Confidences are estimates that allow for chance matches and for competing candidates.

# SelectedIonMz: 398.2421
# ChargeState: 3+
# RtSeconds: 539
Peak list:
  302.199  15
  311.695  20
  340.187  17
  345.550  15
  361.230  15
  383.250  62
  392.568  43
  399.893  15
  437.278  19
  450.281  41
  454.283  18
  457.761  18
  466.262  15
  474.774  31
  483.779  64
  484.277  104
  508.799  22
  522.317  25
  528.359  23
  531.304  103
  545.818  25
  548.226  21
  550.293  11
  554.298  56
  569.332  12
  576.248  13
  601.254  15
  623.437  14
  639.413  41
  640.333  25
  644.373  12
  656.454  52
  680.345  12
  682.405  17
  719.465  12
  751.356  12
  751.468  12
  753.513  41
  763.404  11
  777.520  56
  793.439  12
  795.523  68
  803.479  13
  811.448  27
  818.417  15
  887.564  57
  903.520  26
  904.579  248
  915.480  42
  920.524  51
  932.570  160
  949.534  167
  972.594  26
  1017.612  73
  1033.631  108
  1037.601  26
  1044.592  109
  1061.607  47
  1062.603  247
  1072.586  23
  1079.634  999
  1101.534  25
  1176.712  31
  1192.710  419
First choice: LIRQKRHEL (confidence 99%)
Modified residues: none; Calculated mass: 1191.7200 Da; Error: -13.0 ppm; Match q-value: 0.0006; Protein match: Protein SCAF11 (SCAF11, Q99590); Protein positions: 223-231; Organism: Homo sapiens; Neutral mass: 1191.704 Da; Order not fixed by the main ion series: R3-Q4
Assigned peaks:
554.298,y4
682.405,y5
483.779,y7^2
1079.634,y8
639.413,b5
795.523,b6
932.570,b7
1061.607,b8
531.304,b8^2
793.439,y6-17
949.534,y7-17
474.774,y7-18^2
1062.603,y8-17
311.695,b5-17^2
777.520,b6-18
1044.592,b8-17
522.317,b8-18^2
904.579,a7
1033.631,a8
392.568,prec-17^3
1192.710,prec

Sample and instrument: Sample species: Homo sapiens. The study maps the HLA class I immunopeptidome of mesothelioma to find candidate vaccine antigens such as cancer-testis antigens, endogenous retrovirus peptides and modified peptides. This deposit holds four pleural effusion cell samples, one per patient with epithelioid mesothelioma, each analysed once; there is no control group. Conditions of this sample: material: pleural effusion cells; clinical group: epithelioid malignant pleural mesothelioma; extract: HLA class I peptides (W6/32 immunoprecipitation). The peptides were measured without protease digestion. Which instrument? Bruker Daltonics timsTOF series.